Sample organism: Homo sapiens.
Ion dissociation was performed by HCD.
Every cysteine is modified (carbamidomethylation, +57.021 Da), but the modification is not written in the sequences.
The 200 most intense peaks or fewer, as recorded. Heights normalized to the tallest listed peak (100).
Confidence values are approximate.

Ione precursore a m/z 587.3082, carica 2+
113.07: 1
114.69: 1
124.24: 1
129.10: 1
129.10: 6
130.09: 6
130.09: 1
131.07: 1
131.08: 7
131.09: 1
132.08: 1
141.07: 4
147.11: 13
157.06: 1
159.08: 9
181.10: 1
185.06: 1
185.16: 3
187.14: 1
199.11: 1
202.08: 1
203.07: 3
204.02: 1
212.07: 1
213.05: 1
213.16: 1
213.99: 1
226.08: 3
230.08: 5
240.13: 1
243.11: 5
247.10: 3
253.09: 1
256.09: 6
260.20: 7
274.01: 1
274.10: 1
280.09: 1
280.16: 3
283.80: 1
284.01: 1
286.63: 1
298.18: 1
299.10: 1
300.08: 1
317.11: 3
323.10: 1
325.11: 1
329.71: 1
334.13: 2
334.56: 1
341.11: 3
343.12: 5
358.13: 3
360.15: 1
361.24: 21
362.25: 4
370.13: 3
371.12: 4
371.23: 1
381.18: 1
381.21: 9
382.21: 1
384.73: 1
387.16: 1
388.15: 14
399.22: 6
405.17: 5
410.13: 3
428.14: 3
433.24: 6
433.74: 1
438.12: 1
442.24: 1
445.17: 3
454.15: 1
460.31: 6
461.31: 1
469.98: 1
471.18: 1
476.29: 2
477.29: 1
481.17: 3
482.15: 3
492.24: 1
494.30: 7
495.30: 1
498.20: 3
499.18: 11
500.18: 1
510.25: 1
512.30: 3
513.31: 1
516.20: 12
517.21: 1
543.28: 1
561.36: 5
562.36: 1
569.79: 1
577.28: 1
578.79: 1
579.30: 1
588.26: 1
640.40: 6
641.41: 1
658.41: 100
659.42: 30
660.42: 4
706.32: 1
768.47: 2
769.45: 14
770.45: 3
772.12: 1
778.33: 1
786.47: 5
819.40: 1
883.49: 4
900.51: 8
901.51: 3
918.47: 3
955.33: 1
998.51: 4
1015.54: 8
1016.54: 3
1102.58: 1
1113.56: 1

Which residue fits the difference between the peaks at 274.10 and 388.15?
It works out to 114.05, which fits asparagine (N) (residue mass 114.04).

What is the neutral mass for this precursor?
Neutral mass = 2 × (m/z − 1.00728) = 1172.602 Da.

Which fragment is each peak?
mz,ion
658.41,y6
659.42,y6 isotope
361.24,y3
769.45,y7-NH3
388.15,b4
147.11,y1
516.20,b5
499.18,b5-NH3
159.08,b2
1015.54,y9
900.51,y8
260.20,y2
131.08,a2
399.22,PTVT internal
129.10,y1-H2O
640.40,y6-H2O
460.31,y4
130.09,y1-NH3
256.09,b3-H2O
561.36,y5
230.08,DN internal
786.47,y7
243.11,NQ internal
141.07,b2-H2O
660.42,y6 2nd isotope
998.51,y9-NH3
371.12,b4-NH3
362.25,y3 isotope
883.49,y8-NH3
370.13,b4-H2O
901.51,y8 isotope
512.30,PTVTI internal
1016.54,y9 isotope
317.11,SDN internal
770.45,y7-NH3 isotope
358.13,DNQ internal
498.20,b5-H2O
280.16,PTV-H2O internal
203.07,SD internal
445.17,SDNQ internal
768.47,y7-H2O
299.10,SDN-H2O internal
298.18,PTV internal
274.10,b3
579.30,precursor-NH3++ isotope
185.06,SD-H2O internal
562.36,y5 isotope
442.24,y8-NH3++
543.28,y10-NH3++
202.08,DN-CO internal
384.73,y7-H2O++
360.15,a4
329.71,y6++
513.31,PTVTI internal isotope
578.79,precursor-NH3++
199.11,PT internal
517.21,b5 isotope
181.10,PT-H2O internal
461.31,y4 isotope
500.18,b5-NH3 isotope

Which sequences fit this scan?
ASDNQPTVTIK (prob. 99%)

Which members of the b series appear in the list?
b2, b3, b4 and b5.

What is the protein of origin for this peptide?
Endoplasmic reticulum chaperone BiP (HSPA5, P11021), residues 454 to 464.

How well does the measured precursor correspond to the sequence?
The error is -1.6 ppm relative to the theoretical m/z of 587.3091.